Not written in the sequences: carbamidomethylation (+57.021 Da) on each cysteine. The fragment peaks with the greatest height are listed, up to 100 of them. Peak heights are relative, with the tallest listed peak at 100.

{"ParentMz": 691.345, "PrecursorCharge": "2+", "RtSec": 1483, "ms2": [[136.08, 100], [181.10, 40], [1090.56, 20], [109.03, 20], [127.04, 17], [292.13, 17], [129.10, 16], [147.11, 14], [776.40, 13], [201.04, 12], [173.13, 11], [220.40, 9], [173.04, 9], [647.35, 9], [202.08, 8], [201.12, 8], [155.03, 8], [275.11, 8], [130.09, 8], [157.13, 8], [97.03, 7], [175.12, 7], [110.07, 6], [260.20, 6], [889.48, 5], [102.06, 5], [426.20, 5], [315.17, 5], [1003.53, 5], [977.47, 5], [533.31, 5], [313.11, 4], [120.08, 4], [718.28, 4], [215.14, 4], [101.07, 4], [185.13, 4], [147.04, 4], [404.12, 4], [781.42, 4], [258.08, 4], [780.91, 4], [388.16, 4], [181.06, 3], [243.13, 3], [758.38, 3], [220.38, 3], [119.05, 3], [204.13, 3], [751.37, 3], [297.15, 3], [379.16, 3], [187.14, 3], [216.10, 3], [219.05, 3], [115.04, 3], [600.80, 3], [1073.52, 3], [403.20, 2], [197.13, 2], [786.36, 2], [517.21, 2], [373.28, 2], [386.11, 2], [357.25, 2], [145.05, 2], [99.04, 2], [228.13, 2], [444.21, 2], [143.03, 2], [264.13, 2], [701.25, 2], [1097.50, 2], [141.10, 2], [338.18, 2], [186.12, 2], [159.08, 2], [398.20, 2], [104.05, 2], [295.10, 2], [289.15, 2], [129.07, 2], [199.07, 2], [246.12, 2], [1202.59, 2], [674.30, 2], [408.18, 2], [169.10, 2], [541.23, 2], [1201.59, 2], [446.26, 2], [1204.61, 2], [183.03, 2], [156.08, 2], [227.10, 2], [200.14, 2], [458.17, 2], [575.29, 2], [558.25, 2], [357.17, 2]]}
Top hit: YQSNIENCILK
Match confidence: near certain, 99%
Elemental formula: C59H96N16O20S; Bond coverage: 9 of 10; Protein match: 26S proteasome regulatory subunit RPN9, putative (PF3D7_1030500, Q8IJA0); Residues: 268-278; Taxon: Plasmodium falciparum; Neutral mass: 1380.675 Da; Order not fixed by the main ion series: Y1-Q2
Ions assigned: y(1) 147.11, y(2) 260.20, y(3) 373.28, y(4) 533.31, y(5) 647.35, y(6) 776.40, y(7) 889.48, y(8) 1003.53, y(9) 1090.56, b(2) 292.13, b(3) 379.16, y(1)-H2O 129.10, y(1)-NH3 130.09, y(6)-H2O 758.38, y(9)-NH3 1073.52, y(10)-NH3 1201.59, y(10)-H2O²⁺ 600.80, b(2)-NH3 275.11, a(2) 264.13, internal SNI-H2O 297.15, internal SNI 315.17, internal NIE 357.17, internal ENC-H2O 386.11, internal NCI 388.16, internal ENC 404.12, internal SNIE 444.21, internal IENC 517.21, immonium Q 101.07, immonium E 102.06, immonium Y 136.08, y(10)-NH3 13C 1202.59

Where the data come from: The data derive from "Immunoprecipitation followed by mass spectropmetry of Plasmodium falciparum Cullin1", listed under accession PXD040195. Sample origin: Plasmodium falciparum 3D7. Recorded for this sample: material: parasite lysate (asexual erythrocytic stages); genotype: GFP-expressing control; treatment: GFP-Trap immunoprecipitation; time: asynchronous culture; medium: RPMI 1640-albumax with human erythrocytes; extract: GFP-Trap eluate, in-gel tryptic digest. Digestion protease: trypsin. The instrument was Q Exactive HF, and the fragmentation method was HCD.